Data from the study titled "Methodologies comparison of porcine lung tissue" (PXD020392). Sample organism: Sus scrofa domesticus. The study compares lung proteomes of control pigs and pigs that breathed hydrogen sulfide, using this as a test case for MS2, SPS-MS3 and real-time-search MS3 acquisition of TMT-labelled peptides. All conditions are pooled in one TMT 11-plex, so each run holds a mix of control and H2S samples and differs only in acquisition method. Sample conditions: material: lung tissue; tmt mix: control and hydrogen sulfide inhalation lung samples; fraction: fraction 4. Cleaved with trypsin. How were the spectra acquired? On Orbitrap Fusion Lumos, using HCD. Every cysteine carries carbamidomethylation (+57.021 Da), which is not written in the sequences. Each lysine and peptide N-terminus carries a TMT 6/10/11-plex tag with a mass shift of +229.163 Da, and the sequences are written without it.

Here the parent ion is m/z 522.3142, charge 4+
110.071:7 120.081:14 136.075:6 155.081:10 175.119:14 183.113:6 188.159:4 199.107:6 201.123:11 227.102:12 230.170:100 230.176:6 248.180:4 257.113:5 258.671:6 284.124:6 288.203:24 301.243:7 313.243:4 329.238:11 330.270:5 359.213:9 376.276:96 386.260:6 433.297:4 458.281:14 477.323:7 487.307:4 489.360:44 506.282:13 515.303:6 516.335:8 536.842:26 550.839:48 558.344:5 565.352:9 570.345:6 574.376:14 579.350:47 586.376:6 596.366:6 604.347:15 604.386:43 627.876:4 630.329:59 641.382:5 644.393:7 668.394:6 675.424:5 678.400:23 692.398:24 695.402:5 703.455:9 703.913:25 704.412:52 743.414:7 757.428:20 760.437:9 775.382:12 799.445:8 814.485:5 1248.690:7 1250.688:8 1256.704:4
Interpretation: VEGDLKGPEVDIK [low]; VEGDLKGPEVDLK [low]
Leucine and isoleucine cannot be told apart here.
Observed mass: 2085.228 Da
Peak identities (first sequence):
int(GP): 155.081
int(PE-CO): 199.107
int(PE): 227.102
cleaved tag: 230.170
int(GPE): 284.124
a1: 301.243
b1: 329.238
y1: 376.276
b2: 458.281
a3: 487.307
y2: 489.360
b3: 515.303
b6++: 550.839
b7-H2O++: 570.345
b7++: 579.350
y3-H2O: 586.376
y3: 604.386
b8++: 627.876
b4: 630.329
int(KGPE): 641.382
b9++: 692.398
y4: 703.455
b5: 743.414
b11++: 799.445
y5-H2O: 814.485